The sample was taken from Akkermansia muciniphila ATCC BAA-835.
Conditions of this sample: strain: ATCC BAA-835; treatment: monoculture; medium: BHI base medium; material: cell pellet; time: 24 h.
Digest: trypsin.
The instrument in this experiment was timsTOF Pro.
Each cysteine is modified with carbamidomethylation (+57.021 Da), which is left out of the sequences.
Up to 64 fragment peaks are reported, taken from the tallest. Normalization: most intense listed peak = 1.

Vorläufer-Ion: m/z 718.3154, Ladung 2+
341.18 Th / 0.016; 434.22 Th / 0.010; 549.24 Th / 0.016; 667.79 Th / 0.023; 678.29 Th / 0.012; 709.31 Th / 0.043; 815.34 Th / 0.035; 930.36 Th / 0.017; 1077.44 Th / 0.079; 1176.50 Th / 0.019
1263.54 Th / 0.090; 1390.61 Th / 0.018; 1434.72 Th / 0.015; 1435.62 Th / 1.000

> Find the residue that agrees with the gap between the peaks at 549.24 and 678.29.
Here the gap is 129.05, a match for glutamate (E) with its residue mass of 129.04.

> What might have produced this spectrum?
  TASVFDHEDCVR (near certain)

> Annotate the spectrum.
| m/z | ion |
|---|---|
| 1435.62 | precursor |
| 1263.54 | y(10) |
| 1077.44 | y(8) |
| 709.31 | precursor-18^2 |
| 815.34 | y(6) |
| 667.79 | y(11)^2 |
| 1176.50 | y(9) |
| 930.36 | y(7) |
| 341.18 | b(4)-18 |
| 549.24 | y(4) |
| 678.29 | y(5) |
| 434.22 | y(3) |

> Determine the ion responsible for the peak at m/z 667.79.
The m/z 667.79 peak is y(11)^2, meaning the last 11 residues (ASVFDHEDCVR), charge 2+.

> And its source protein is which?
Beta-lactamase (Amuc_0106, B2ULQ7), residues 115 to 126.

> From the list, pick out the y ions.
y3, y4, y5, y6, y7, y8, y9, y10 and y11.